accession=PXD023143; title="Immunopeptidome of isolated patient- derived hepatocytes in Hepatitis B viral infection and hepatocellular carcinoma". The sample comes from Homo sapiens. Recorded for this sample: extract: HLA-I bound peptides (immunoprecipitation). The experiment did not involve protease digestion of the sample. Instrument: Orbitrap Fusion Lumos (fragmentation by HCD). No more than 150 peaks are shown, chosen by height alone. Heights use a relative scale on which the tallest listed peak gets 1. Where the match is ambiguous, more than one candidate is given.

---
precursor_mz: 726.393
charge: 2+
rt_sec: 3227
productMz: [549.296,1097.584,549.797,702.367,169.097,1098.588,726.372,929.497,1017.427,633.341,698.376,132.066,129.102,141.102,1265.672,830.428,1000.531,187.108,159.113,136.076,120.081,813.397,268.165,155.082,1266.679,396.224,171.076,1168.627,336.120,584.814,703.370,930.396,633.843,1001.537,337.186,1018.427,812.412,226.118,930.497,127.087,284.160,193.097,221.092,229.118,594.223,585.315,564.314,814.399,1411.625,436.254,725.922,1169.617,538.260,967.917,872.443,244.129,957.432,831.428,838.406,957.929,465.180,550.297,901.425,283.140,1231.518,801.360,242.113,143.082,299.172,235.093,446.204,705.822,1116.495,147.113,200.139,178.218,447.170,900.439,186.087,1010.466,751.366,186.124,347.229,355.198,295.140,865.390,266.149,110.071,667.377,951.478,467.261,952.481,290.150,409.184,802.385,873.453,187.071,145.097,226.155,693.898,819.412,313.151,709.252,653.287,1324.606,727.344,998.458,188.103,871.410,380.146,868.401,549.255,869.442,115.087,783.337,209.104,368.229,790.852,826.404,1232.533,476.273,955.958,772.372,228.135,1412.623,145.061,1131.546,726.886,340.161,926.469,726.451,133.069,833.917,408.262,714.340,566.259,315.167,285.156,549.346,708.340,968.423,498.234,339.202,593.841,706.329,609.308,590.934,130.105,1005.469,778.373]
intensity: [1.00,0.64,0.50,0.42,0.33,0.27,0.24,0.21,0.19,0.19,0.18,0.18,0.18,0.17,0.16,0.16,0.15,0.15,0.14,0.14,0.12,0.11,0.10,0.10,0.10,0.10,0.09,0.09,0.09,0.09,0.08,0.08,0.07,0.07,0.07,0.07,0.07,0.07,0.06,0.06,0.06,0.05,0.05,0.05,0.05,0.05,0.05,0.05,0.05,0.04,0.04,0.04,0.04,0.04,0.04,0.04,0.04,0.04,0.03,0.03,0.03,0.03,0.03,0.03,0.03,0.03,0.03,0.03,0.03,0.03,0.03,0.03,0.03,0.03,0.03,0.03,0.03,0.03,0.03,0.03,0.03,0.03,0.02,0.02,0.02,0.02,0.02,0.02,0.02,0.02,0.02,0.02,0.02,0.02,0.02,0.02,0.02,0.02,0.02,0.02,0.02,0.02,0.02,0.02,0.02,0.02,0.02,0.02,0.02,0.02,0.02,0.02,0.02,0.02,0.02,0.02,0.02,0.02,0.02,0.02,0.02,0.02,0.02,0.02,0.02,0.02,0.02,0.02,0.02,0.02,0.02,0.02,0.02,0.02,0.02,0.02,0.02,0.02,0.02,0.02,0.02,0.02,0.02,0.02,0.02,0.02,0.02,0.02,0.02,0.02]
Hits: {"SVPAPAVQPEESLK": "99%"}
PTMs: none
Formula: C64H106N16O22
Calculated mass: 1450.7668 Da
Intensity explained: 60%
Protein: MICOS complex subunit MIC60 (IMMT, Q16891)
Taxon: Homo sapiens
Order taken from the database: S1-V2, P9-E10, S12-L13
Assigned peaks:
549.296 y10++
1097.584 y10+
549.797 y10++ 13C
702.367 y6+
169.097 b2-H2O+
1098.588 y10+ 13C
929.497 y8+
633.341 y12++
129.102 y1-H2O+
1265.672 y12+
830.428 y7+
1000.531 y9+
187.108 b2+
159.113 a2+
813.397 y7-NH3+
268.165 int. VPA
1266.679 y12+ 13C
396.224 int. PAVQ
1168.627 y11+
584.814 y11++
703.370 y6+ 13C
633.843 y12++ 13C
1001.537 y9+ 13C
337.186 b4-H2O+
812.412 y7-H2O+
226.118 int. QP
930.497 y8+ 13C
284.160 b3+
585.315 y11++ 13C
564.314 int. PAPAVQ
814.399 y7-NH3+ 13C
436.254 int. PAPAV
831.428 y7+ 13C
550.297 y10++ 13C2
299.172 int. AVQ
147.113 y1+
200.139 int. VQ-CO
347.229 y3+
355.198 b4+
266.149 b3-H2O+
476.273 y4+
228.135 int. VQ
339.202 int. APAV
130.105 y1-H2O+ 13C